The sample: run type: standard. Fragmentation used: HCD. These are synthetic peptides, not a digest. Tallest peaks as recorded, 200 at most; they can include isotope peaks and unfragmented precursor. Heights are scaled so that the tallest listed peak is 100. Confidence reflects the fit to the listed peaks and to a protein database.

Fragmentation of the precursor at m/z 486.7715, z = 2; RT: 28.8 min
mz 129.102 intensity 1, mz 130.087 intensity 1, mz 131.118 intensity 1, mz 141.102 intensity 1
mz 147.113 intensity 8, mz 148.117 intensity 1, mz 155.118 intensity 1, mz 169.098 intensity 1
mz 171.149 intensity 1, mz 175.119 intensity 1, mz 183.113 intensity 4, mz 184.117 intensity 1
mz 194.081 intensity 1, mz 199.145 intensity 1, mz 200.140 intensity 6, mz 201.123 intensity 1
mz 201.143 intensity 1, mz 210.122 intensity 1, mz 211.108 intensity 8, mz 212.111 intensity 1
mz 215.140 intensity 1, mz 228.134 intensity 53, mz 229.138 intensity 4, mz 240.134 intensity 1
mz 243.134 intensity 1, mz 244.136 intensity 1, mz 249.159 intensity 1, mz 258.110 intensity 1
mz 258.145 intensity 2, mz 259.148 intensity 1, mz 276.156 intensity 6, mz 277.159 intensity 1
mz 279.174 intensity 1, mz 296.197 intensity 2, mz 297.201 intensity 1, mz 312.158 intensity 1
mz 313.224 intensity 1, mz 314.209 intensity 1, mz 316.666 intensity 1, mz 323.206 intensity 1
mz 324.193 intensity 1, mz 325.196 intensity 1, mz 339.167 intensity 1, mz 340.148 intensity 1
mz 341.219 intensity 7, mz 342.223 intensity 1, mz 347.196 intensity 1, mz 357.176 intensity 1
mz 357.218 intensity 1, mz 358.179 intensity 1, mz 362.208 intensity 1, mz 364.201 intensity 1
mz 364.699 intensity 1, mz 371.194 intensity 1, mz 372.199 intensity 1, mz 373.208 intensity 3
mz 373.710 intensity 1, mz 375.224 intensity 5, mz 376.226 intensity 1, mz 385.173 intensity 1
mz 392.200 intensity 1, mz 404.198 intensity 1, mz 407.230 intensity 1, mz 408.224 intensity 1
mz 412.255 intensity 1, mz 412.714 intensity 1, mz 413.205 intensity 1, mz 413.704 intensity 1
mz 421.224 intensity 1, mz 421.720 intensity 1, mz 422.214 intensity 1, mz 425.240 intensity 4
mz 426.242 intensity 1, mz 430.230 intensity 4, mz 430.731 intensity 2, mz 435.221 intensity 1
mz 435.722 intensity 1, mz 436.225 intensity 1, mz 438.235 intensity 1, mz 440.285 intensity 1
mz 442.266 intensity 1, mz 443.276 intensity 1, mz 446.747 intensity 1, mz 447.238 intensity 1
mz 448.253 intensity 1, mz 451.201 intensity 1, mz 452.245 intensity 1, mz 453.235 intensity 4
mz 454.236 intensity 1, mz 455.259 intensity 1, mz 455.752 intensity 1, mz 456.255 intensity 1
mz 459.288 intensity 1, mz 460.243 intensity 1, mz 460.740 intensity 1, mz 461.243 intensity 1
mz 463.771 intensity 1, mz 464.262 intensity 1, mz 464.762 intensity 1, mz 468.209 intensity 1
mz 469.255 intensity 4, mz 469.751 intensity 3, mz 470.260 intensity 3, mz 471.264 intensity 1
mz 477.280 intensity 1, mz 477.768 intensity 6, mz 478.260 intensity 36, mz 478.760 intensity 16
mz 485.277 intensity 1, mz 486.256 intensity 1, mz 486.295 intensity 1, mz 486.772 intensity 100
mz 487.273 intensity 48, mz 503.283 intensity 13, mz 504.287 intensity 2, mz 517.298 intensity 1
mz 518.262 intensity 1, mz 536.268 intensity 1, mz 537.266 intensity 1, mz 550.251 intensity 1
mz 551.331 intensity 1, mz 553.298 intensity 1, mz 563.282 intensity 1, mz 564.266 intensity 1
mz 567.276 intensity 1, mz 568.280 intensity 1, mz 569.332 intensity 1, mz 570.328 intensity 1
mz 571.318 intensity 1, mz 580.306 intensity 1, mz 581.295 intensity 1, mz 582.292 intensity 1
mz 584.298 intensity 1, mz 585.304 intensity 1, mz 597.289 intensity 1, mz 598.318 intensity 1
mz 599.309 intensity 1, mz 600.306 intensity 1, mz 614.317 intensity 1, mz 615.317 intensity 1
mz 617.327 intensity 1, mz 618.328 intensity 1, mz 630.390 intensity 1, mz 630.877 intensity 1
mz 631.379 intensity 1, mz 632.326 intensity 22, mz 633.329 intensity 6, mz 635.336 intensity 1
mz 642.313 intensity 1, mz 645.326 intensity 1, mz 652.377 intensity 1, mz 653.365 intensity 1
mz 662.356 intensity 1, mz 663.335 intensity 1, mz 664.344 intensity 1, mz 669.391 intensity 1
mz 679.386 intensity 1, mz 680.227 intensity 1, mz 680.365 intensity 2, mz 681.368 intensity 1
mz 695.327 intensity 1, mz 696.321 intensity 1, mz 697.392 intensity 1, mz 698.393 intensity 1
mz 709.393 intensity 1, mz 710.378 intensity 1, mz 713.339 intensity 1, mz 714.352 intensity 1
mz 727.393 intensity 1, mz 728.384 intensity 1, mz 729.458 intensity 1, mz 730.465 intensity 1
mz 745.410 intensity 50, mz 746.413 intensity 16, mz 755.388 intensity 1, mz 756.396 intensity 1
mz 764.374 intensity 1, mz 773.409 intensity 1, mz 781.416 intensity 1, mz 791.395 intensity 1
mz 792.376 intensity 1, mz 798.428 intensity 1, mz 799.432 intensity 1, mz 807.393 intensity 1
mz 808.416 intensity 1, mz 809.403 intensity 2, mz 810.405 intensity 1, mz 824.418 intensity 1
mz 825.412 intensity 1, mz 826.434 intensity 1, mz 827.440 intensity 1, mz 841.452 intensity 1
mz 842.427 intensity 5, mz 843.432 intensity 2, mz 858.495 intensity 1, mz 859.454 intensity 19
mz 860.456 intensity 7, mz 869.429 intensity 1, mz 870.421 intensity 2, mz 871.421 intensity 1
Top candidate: LNLEQVEK, very strong
Mods: none
Elemental formula: C42H73N11O15
Calculated monoisotopic mass: 971.5288 Da
Mass error: -0.3 ppm
Intensity explained: 91%
Backbone bonds with an ion: 7 of 7
Measured neutral mass: 971.528 Da
Annotation: 129.102 -> y1-H2O, 130.087 -> y1-NH3, 147.113 -> y1, 148.117 -> y1 13C, 200.140 -> a2, 201.143 -> a2 13C, 210.122 -> b2-H2O, 211.108 -> b2-NH3, 212.111 -> b2-NH3 13C, 215.140 -> internal LE-CO, 228.134 -> b2, 229.138 -> b2 13C, 243.134 -> internal LE, 244.136 -> internal LE 13C, 258.110 -> internal EQ, 258.145 -> y2-H2O, 259.148 -> y2-H2O 13C, 276.156 -> y2, 277.159 -> y2 13C, 313.224 -> a3, 316.666 -> y5²⁺, 323.206 -> b3-H2O, 324.193 -> b3-NH3, 325.196 -> b3-NH3 13C, 339.167 -> internal NLE-H2O, 341.219 -> b3, 342.223 -> b3 13C, 357.176 -> internal NLE, 358.179 -> internal NLE 13C, 364.201 -> y6-H2O²⁺, 364.699 -> y6-NH3²⁺, 371.194 -> internal LEQ, 372.199 -> internal LEQ 13C, 373.208 -> y6²⁺, 373.710 -> y6²⁺ 13C, 375.224 -> y3, 376.226 -> y3 13C, 421.224 -> y7-H2O²⁺, 421.720 -> y7-NH3²⁺, 430.230 -> y7²⁺, 430.731 -> y7²⁺ 13C, 453.235 -> b4-NH3, 454.236 -> b4-NH3 13C, 470.260 -> internal LEQV, 471.264 -> internal LEQV 13C, 477.768 -> p-H2O²⁺, 478.260 -> p-NH3²⁺, 478.760 -> p-NH3²⁺ 13C, 486.772 -> p²⁺, 487.273 -> p²⁺ 13C, 503.283 -> y4, 504.287 -> y4 13C, 570.328 -> a5, 580.306 -> b5-H2O, 581.295 -> b5-NH3, 598.318 -> b5, 614.317 -> y5-H2O, 615.317 -> y5-H2O 13C, 632.326 -> y5, 633.329 -> y5 13C, 669.391 -> a6, 680.365 -> b6-NH3, 681.368 -> b6-NH3 13C, 697.392 -> b6, 698.393 -> b6 13C, 727.393 -> y6-H2O, 728.384 -> y6-NH3, 745.410 -> y6, 746.413 -> y6 13C, 808.416 -> b7-H2O, 809.403 -> b7-NH3, 810.405 -> b7-NH3 13C, 826.434 -> b7, 827.440 -> b7 13C, 842.427 -> y7-NH3, 843.432 -> y7-NH3 13C, 859.454 -> y7, 860.456 -> y7 13C